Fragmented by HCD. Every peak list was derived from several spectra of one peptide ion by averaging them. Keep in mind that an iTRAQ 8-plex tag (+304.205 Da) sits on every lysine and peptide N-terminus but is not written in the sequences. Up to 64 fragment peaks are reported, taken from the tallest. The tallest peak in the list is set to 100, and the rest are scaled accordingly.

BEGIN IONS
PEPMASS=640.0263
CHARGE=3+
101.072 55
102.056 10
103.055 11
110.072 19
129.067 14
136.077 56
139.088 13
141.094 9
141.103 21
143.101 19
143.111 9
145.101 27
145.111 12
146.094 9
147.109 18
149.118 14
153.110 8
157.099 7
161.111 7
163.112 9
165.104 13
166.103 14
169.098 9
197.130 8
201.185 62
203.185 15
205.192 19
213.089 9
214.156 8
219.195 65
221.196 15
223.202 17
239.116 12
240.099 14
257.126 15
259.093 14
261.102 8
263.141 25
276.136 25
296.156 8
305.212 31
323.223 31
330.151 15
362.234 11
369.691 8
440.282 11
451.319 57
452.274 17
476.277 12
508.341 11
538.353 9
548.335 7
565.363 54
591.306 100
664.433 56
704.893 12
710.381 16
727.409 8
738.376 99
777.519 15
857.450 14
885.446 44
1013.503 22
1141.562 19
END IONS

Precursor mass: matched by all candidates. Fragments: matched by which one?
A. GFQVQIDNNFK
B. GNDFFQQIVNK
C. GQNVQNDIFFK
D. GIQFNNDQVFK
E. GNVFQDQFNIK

B fits best.

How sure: high, 99%
Peak labels: imm Q (101.072) | cleaved tag (305.212) | b1 (362.234) | y1 (451.319) | b2 (476.277) | y2-NH3 (548.335) | y2 (565.363) | b3 (591.306) | y3 (664.433) | a4 (710.381) | b4 (738.376) | y4 (777.519) | a5 (857.450) | b5 (885.446) | b6 (1013.503) | b7 (1141.562)